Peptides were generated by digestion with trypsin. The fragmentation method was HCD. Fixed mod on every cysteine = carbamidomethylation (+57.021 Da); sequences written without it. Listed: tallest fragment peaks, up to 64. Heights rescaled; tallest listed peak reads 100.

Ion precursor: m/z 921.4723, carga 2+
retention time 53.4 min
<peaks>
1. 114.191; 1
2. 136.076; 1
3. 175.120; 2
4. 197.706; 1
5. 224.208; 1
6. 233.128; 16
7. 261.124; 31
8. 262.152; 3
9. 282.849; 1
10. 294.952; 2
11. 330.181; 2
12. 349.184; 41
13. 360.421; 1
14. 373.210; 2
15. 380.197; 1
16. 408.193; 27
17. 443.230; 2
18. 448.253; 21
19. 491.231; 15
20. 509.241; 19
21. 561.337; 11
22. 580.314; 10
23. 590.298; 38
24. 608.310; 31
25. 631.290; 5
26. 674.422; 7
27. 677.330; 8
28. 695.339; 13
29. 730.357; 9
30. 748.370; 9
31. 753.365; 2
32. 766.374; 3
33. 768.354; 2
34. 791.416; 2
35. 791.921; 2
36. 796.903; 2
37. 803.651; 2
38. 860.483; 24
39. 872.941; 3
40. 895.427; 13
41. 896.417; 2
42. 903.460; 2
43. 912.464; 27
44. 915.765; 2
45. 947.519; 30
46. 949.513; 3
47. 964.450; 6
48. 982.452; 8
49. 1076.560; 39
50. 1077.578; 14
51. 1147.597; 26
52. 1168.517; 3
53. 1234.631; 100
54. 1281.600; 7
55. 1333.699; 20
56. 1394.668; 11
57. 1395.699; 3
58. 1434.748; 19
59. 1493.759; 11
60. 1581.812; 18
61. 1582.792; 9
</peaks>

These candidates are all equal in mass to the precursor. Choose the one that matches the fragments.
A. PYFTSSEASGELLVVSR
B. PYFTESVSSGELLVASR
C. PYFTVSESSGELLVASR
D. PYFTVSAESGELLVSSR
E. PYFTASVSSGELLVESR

Option D, PYFTVSAESGELLVSSR. The number of matched b and y ions is 11 for A, 10 for B, 14 for C, 27 for D and 12 for E.

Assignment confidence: 99%
Annotation:
1234.63,y12
349.18,y3
1076.56,y10
590.30,b5-H2O
608.31,b5
261.12,b2
947.52,y9
408.19,b3
912.46,precursor-H2O++
1147.60,y11
860.48,y8
448.25,y4
1333.70,y13
509.24,b4
1434.75,y14
1581.81,y15
233.13,a2
491.23,b4-H2O
695.34,b6
895.43,b8
561.34,y5
1493.76,b14
580.31,a5
748.37,b7-H2O
982.45,b9
677.33,b6-H2O
674.42,y6
1281.60,b12
964.45,b9-H2O
1168.52,b11
766.37,b7
262.15,y2
872.94,y16++
791.92,y15++ iso1
791.42,y15++
175.12,y1
380.20,a3
136.08,immonium Y